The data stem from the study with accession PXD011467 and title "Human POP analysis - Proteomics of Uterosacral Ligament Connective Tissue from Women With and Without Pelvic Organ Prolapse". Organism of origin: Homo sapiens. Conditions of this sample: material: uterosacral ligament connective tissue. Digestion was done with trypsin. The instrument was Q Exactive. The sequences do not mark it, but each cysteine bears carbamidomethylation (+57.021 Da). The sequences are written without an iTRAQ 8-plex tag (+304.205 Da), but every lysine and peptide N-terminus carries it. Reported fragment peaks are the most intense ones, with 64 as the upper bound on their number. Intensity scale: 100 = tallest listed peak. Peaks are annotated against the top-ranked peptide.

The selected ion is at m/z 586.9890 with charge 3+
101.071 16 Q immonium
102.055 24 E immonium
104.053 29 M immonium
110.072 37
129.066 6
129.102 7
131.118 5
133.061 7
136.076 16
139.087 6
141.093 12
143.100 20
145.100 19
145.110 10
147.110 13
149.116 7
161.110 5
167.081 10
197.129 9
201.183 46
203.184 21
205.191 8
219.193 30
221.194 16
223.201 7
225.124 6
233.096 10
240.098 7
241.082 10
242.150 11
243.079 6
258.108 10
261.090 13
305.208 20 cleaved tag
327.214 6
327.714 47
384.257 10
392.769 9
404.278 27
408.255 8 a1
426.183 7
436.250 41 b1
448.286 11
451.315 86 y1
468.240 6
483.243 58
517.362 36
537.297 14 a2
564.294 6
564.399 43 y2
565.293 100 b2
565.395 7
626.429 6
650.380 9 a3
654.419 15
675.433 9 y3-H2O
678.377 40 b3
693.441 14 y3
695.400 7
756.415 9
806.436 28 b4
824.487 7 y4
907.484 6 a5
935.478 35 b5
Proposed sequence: MELQEMQ(deam)LK
Match probability: 0.50
Lower-ranked matches: MEIQEMQ(deam)LK [0.50]
Measured neutral mass: 1757.945 Da